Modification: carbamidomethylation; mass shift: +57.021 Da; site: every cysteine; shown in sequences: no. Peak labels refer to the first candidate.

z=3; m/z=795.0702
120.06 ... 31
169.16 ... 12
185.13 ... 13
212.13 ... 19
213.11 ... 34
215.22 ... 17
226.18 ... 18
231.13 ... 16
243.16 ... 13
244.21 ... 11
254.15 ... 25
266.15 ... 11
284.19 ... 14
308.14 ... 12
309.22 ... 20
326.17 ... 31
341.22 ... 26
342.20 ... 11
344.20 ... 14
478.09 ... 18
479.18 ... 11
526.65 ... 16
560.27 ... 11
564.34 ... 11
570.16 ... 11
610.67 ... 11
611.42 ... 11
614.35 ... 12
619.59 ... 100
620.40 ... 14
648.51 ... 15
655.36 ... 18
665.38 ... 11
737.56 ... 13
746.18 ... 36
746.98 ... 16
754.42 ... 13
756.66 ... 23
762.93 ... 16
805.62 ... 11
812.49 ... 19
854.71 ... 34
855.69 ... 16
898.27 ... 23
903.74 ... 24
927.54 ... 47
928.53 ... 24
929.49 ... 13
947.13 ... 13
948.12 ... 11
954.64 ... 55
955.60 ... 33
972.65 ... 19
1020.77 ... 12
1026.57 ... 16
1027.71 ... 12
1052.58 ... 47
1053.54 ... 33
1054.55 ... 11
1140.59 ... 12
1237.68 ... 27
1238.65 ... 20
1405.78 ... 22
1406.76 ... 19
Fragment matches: 120.06 imm F | 213.11 b2-18 | 226.18 y2-18 | 231.13 b2 | 326.17 b3-18 | 341.22 y3 | 344.20 b3 | 560.27 b5-18 | 754.42 b14-18(2+) | 805.62 y14(2+) | 854.71 y16-98(2+) or y15(2+) | 898.27 y17-98(2+) | 903.74 y16(2+) | 947.13 y17(2+) | 954.64 y9-98 | 1020.77 y18(2+) | 1052.58 y9 | 1053.54 y9 M+1
Best hit: ETLFSPVSIEEVPPRPPS[+79.9663]PPK
Confidence: 0.99
Modifications: phosphorylation on S18; Calculated monoisotopic mass: 2382.1872 Da; Matched intensity: 34%

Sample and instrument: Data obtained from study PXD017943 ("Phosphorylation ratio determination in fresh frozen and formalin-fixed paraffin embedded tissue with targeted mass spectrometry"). The sample derives from Homo sapiens. The spectra were recorded on Orbitrap Fusion Lumos. Expect fragment mass errors of up to 0.5 m/z.